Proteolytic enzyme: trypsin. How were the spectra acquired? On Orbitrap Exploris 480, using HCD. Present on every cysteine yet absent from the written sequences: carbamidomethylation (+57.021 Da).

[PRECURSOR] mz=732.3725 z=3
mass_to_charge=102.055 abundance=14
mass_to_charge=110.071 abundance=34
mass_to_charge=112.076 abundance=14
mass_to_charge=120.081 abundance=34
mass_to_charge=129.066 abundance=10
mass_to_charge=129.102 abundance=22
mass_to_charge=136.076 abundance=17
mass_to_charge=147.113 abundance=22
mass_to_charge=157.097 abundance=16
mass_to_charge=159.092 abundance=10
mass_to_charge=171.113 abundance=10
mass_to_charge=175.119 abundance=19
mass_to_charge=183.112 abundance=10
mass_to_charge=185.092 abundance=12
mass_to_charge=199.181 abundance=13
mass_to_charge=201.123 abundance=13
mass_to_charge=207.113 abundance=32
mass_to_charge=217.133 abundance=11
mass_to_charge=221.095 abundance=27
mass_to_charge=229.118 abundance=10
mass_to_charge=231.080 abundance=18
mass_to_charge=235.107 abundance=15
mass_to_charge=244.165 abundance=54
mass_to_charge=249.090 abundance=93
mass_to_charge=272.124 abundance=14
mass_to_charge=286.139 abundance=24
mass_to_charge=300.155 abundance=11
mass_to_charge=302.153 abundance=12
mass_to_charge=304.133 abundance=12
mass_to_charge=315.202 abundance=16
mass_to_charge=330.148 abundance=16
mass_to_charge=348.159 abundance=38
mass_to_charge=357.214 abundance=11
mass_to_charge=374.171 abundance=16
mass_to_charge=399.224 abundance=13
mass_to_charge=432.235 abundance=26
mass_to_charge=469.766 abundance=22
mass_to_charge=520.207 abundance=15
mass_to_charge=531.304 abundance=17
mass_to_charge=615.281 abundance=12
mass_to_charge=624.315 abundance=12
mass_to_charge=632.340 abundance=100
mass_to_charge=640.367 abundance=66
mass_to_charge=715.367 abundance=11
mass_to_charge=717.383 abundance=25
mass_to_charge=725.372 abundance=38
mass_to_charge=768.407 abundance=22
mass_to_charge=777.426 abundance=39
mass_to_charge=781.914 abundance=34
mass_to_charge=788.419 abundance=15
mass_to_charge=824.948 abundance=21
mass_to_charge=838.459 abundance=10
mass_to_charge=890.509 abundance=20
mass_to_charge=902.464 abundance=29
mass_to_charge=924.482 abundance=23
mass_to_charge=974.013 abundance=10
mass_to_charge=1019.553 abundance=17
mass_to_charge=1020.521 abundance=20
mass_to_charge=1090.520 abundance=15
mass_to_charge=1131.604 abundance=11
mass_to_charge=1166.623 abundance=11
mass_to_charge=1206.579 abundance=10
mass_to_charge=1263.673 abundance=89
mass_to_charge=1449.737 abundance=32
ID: M(ox)TVGDIIGEPFEIHPEVAPK
Confidence: 0.99
Mods: oxidation on M1; Molecular formula: C99H155N23O31S; Precursor mass error: -1.1 ppm; Intensity explained: 72%; Observed mass: 2194.096 Da; Stretches of unproven order: M1-T2, G4-D5, G8-E9, P15-V17
Peaks accounted for: 102.055 = imm(E); 110.071 = imm(H); 120.081 = imm(F); 129.102 = y1-H2O; 147.113 = y1; 157.097 = int. VG; 171.113 = int. IG; 183.112 = int. TV-H2O; 185.092 = b2-CH4SO; 201.123 = int. TV; 221.095 = a2; 229.118 = int. DI; 231.080 = b2-H2O; 244.165 = y2; 249.090 = b2; 272.124 = int. VGD; 286.139 = int. GDI; 300.155 = int. IGE; 315.202 = y3; 330.148 = b3-H2O; 348.159 = b3; 374.171 = int. EPF; 399.224 = int. GDII; 520.207 = b5; 615.281 = b6-H2O; 624.315 = int. PFEIH; 632.340 = y11++; 640.367 = y6; 725.372 = y13++; 777.426 = y7; 781.914 = y14++; 838.459 = y15++; 890.509 = y8; 924.482 = y17++; 974.013 = y18++; 1019.553 = y9; 1166.623 = y10; 1263.673 = y11; 1449.737 = y13